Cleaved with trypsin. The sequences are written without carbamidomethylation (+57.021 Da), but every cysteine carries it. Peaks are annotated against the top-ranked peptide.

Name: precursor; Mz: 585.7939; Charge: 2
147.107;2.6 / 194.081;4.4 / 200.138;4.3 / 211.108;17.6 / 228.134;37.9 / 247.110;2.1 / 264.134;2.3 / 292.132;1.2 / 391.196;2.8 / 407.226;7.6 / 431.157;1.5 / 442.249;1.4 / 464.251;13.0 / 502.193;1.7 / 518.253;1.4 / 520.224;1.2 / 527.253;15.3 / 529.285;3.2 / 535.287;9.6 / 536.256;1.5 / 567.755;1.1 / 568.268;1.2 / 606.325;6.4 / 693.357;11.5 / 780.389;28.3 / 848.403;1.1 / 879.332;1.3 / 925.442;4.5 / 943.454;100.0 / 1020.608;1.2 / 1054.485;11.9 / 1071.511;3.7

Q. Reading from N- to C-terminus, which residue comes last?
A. The residue is lysine (K).

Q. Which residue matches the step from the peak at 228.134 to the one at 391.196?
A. The spacing of 163.062 matches tyrosine (Y), whose residue mass is 163.063.

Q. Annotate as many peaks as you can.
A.
ion	m/z
y3 +PYK	407.226
y4 +G	464.251
y5 +A	535.287
y6 +A	606.325
y7 +S	693.357
y8 +S	780.389
y9 +Y	943.454
y10 +Q	1071.511
y10++	536.256
b2 +VQ	228.134
b3 +Y	391.196
y9-H2O	925.442
y10-NH3	1054.485
y10-H2O++	527.253
b2-NH3	211.108
a2	200.138
int QY-CO	264.134
int QY	292.132

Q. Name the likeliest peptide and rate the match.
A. VQYSSAAGPYK
Chance of being right: 99%

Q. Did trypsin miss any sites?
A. Zero.

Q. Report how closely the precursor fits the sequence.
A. theoretical_mz=585.7931; error=+1.3 ppm.